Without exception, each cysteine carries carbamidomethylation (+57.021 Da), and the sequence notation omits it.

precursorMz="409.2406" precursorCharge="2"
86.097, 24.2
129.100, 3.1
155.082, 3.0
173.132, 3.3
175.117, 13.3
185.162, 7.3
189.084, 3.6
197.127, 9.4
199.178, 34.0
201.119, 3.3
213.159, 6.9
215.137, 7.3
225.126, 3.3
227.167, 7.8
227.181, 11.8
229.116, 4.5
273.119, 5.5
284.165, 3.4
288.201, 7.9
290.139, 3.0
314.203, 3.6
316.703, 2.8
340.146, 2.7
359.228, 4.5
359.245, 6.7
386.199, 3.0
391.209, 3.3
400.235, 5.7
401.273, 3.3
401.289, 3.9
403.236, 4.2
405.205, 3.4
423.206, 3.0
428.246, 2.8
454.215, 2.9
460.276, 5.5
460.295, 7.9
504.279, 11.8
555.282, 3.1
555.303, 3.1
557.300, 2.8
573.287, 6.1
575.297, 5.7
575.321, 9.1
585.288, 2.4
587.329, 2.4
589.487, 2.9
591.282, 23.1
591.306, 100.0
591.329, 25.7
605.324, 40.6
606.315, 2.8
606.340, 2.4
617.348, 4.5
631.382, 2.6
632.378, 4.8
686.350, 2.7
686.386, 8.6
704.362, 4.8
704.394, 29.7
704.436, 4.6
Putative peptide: ILSTIDR (low); alternatively IVTTDLR (very low)
More than one peptide fits the precursor and some of the fragments.
Precursor neutral mass: 816.467 Da
Annotated peaks (best match): 86.097 L/I immonium | 175.117 y_1 | 197.127 int. TI-H2O | 199.178 a_2 | 215.137 int. TI | 229.116 int. ID | 273.119 y_2-NH3 | 314.203 b_3 | 386.199 y_3-NH3 | 400.235 precursor-H2O 2+ | 403.236 y_3 | 504.279 y_4 | 591.306 y_5 | 686.386 y_6-H2O | 704.394 y_6

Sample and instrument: Sampled organism(s): Homo sapiens. Sample conditions: strain: 201B7 induced pluripotent stem cell line (passage 32); material: cell lysate tryptic digest. Protease for the digest: trypsin. Spectra from TripleTOF 5600.